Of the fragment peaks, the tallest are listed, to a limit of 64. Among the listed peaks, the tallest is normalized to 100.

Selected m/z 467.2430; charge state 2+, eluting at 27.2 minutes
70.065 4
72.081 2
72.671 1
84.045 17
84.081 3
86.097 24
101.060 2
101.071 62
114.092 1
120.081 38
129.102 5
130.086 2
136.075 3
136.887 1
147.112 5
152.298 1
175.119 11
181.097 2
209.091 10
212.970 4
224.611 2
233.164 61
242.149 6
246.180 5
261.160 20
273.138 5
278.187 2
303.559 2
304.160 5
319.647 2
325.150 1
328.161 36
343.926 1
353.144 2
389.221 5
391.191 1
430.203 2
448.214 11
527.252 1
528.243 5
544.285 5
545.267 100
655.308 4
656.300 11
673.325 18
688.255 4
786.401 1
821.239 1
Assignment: FLQPGSQ(deam)R
Probability correct: 99%
PTMs: deamidation on Q7
Molecular formula: C41H64N12O13
Mass error: -0.1 ppm
Share of listed intensity explained: 87%
Backbone bonds with an ion: 7 of 7
Residues the ladder does not order: none
Annotation:
* 175.119 = y1
* 304.160 = y2
* 391.191 = y3
* 448.214 = y4
* 224.611 = y4^2+
* 545.267 = y5
* 273.138 = y5^2+
* 673.325 = y6
* 786.401 = y7
* 261.160 = b2
* 389.221 = b3
* 430.203 = y4-H2O
* 527.252 = y5-H2O
* 528.243 = y5-NH3
* 655.308 = y6-H2O
* 656.300 = y6-NH3
* 328.161 = y6-H2O^2+
* 233.164 = a2
* 242.149 = int(LQ)
* 70.065 = imm P
* 84.045 = imm Q-NH3
* 86.097 = imm L/I
* 101.071 = imm Q
* 120.081 = imm F

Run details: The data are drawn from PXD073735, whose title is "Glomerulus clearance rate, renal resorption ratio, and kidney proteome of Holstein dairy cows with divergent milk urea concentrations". Sample: Bos taurus. The sample: strain: German Holstein; material: kidney cortex and medulla; medium: total mixed ration, 15% crude protein. The protein sample was treated with trypsin for digestion. The instrument was Q Exactive HF.